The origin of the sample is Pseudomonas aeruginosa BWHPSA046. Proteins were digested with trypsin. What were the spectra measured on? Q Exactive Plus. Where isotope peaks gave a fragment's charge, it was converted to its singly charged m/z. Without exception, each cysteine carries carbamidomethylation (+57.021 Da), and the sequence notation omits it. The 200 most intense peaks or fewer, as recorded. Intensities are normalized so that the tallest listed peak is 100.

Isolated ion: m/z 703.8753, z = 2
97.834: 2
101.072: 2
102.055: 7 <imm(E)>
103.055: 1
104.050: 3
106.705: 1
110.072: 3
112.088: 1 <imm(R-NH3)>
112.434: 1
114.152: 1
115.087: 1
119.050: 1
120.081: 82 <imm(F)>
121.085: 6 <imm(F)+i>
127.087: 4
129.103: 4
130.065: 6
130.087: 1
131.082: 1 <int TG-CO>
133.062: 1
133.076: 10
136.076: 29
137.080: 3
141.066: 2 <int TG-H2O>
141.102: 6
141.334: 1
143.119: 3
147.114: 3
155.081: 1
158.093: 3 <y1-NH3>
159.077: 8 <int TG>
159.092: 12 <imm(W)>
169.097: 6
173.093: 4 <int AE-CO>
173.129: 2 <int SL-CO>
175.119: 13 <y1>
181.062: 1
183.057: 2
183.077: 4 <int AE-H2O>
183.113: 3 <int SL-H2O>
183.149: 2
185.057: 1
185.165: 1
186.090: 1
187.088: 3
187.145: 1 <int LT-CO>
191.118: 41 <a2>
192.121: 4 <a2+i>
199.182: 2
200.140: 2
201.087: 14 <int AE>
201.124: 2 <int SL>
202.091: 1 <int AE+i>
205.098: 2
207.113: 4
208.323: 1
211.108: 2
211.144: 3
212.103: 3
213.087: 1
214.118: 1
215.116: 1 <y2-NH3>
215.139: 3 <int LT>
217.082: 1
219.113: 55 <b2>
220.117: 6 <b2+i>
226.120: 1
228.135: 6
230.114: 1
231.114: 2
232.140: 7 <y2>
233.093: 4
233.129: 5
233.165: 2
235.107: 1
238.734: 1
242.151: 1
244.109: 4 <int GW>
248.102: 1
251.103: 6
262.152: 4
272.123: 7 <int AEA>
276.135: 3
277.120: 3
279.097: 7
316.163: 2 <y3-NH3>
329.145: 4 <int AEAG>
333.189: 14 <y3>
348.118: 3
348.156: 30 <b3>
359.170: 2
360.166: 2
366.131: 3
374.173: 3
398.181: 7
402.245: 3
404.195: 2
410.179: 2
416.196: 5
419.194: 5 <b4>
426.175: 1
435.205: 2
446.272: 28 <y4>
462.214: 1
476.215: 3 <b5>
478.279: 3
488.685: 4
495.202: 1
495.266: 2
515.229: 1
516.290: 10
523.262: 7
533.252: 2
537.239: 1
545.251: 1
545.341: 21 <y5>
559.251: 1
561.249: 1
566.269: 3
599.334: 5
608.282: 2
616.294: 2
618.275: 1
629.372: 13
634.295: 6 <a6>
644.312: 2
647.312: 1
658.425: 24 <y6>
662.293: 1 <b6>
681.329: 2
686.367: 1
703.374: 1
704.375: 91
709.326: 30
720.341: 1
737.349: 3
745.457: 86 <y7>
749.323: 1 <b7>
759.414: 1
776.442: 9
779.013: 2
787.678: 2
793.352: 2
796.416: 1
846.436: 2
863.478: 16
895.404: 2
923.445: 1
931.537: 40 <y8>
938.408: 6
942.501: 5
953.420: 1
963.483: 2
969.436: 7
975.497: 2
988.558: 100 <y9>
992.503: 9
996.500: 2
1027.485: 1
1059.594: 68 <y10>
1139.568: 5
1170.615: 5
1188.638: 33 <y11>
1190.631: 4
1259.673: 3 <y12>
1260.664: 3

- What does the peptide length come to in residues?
  13 residues.

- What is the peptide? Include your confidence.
  FAEAGWSLVLTGR
Estimated confidence: 99%